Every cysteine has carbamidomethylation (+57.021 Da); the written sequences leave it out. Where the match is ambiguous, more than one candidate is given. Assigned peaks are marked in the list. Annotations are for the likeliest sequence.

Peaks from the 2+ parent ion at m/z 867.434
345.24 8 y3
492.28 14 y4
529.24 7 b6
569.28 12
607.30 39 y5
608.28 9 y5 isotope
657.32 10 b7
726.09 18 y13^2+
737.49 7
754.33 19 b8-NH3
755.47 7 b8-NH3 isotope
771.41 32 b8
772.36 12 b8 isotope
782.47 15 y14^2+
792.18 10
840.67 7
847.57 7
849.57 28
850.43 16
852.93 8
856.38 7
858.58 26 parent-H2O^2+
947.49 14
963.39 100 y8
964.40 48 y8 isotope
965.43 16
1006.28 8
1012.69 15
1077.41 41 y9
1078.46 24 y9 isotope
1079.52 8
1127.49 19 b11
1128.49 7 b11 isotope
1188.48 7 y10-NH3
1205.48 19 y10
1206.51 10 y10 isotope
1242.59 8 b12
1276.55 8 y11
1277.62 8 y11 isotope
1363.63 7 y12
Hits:
  GIISSAQNPCVDFGLR 0.99
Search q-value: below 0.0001
Neutral mass: 1732.853 Da
Residues whose order the peaks leave open: G1-I2, P9-V11, G14-R16

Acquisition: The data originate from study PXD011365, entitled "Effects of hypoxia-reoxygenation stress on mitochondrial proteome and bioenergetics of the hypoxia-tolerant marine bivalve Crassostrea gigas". Organism of origin: Magallana gigas. Sample details: material: gill mitochondria; extract: phosphoprotein-enriched mitochondrial proteins. Digested with trypsin. Fragment tolerance: 0.5 m/z.